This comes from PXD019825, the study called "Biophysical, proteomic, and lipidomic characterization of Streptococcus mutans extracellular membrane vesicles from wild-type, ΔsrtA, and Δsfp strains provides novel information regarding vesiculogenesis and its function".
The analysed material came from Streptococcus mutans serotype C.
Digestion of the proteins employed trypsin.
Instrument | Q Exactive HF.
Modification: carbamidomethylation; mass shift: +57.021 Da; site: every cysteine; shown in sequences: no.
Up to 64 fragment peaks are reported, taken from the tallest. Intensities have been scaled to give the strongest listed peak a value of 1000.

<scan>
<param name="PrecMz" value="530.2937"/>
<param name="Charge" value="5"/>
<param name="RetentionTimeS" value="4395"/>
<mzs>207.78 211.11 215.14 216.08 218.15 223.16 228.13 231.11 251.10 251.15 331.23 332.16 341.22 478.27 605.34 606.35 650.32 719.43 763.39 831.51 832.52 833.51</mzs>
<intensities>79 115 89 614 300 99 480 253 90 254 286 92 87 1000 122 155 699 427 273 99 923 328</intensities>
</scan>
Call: HLQLAGHKPYALVGGATGLIGDPSFK - weak, 60%
Observed mass: 2646.432 Da
Fragment annotation:
- 223.16: a2
- 251.15: b2
- 332.16: int(PYA)
- 341.22: int(ALVG)
- 478.27: y4
- 650.32: y6
- 763.39: y7